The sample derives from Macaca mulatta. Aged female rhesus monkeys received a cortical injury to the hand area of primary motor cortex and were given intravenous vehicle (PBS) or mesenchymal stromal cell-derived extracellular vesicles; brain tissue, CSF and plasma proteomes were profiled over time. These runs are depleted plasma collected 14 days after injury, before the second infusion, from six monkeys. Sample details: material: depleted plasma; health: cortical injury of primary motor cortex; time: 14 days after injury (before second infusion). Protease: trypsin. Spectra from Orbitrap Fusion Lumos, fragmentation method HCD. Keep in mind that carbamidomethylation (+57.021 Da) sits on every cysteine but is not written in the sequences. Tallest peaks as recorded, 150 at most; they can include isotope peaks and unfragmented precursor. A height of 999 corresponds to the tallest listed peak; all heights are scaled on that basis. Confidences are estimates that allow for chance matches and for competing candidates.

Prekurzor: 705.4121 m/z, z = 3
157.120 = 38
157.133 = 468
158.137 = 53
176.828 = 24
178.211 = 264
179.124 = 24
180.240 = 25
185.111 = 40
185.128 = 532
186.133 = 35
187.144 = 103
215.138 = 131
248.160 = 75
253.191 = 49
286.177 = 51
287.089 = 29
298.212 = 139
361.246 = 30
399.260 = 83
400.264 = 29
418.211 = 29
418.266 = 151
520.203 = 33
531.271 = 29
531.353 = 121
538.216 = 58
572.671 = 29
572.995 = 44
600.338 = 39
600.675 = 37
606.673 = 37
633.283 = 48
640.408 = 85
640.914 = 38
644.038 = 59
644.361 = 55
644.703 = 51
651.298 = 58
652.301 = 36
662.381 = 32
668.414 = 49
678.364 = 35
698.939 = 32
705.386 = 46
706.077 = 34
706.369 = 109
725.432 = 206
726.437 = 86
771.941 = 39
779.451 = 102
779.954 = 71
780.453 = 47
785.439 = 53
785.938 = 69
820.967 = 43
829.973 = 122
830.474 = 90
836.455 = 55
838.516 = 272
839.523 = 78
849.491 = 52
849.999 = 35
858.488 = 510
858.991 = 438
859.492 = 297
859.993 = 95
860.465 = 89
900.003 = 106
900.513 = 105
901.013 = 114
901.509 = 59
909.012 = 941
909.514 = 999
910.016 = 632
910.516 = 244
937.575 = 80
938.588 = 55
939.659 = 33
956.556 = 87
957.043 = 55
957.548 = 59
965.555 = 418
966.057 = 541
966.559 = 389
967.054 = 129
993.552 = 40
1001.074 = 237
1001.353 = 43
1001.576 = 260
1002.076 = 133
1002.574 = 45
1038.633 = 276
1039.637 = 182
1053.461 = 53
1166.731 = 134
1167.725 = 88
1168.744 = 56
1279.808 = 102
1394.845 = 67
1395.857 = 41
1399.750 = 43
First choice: LAITGTYDLKTVLGHLGITK
Chance of being right: 0.99
Next best: none found
Elemental formula: C97H164N24O28; Monoisotopic mass: 2113.2147 Da; Bonds covered: 18 of 19; Measured neutral mass: 2113.214 Da; Residues whose order the peaks leave open: T19-K20
Fragment matches: 248.160 (y(2)), 361.246 (y(3)), 418.266 (y(4)), 531.353 (y(5)), 668.414 (y(6)), 725.432 (y(7)), 838.516 (y(8)), 937.575 (y(9)), 1038.633 (y(10)), 1166.731 (y(11)), 1279.808 (y(12)), 640.408 (y(12)^2), 1394.845 (y(13)), 779.451 (y(14)^2), 829.973 (y(15)^2), 858.488 (y(16)^2), 909.012 (y(17)^2), 965.555 (y(18)^2), 644.038 (y(18)^3), 1001.074 (y(19)^2), 185.128 (b(2)), 298.212 (b(3)), 399.260 (b(4)), 820.967 (y(15)-18^2), 849.491 (y(16)-18^2), 900.003 (y(17)-18^2), 956.556 (y(18)-18^2), 957.043 (y(18)-17^2), 157.133 (a(2)), 187.144 (int IT-28), 215.138 (int IT), 286.177 (int AIT), 158.137 (a(2) iso1), 186.133 (b(2) iso1), 400.264 (b(4) iso1), 640.914 (y(12)^2 iso1), 726.437 (y(7) iso1), 779.954 (y(14)^2 iso1), 780.453 (y(14)^2 iso2), 830.474 (y(15)^2 iso1), 839.523 (y(8) iso1), 849.999 (y(16)-18^2 iso1), 858.991 (y(16)^2 iso1), 859.492 (y(16)^2 iso2), 859.993 (y(16)^2 iso3), 909.514 (y(17)^2 iso1), 910.016 (y(17)^2 iso2), 910.516 (y(17)^2 iso3), 957.548 (y(18)-17^2 iso1), 966.057 (y(18)^2 iso1), 966.559 (y(18)^2 iso2), 967.054 (y(18)^2 iso3), 1001.576 (y(19)^2 iso1), 1002.076 (y(19)^2 iso2), 1002.574 (y(19)^2 iso3), 1039.637 (y(10) iso1), 1167.725 (y(11) iso1), 1395.857 (y(13) iso1)